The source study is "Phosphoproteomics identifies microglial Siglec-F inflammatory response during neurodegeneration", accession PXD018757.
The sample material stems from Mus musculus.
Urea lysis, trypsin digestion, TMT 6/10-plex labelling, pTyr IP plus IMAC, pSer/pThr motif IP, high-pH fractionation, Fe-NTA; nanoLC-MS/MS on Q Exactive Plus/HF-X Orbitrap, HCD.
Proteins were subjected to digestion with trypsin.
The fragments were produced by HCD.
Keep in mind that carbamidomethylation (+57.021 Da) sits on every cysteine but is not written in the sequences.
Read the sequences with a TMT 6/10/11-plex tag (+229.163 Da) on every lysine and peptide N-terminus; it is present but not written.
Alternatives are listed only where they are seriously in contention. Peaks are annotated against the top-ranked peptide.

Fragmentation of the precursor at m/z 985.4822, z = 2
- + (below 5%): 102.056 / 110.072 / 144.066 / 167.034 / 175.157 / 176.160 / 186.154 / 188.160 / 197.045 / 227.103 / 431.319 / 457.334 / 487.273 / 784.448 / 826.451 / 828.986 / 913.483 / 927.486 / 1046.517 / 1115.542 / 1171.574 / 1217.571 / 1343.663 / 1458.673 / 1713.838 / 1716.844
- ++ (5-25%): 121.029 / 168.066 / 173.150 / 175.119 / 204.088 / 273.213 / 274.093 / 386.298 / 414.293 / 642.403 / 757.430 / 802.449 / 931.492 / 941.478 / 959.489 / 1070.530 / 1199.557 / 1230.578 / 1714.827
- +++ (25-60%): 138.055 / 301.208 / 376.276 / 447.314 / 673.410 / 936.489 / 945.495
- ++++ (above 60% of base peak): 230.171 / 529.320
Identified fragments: y1 (376.28) | y2 (447.31) | y4 (673.41) | y5 (802.45) | y6 (931.49) | y7 (1046.52) | b1 (301.21) | b2 (414.29) | b3 (529.32) | b4 (642.40) | b5 (757.43) | y5-H2O (784.45) | y6-H2O (913.48) | y8-H3PO4 (1115.54) | y9-H3PO4 (1230.58) | y10-H3PO4 (1343.66) | y11-H3PO4 (1458.67) | b6-H3PO4 (826.45) | b7-H3PO4 (941.48) | b8-H3PO4 (1070.53) | b9-H3PO4 (1199.56) | a1 (273.21) | a2 (386.30) | precursor-H3PO4^2+ (936.49) | internal-EP (227.10) | immonium E (102.06) | whole tag (230.17)
Leading candidate: ALDIDS(ph)DEEPEAK
Est. probability: 0.99
Competing matches: none found
Elemental formula: C75[13C]8H135N16[15N]2O34P; Monoisotopic mass: 1968.9335 Da; Precursor mass error: +8.3 ppm; Matched intensity: 74%; Bonds covered: 11 of 12; Species: Mus musculus; Residues the ladder does not order: P10-E11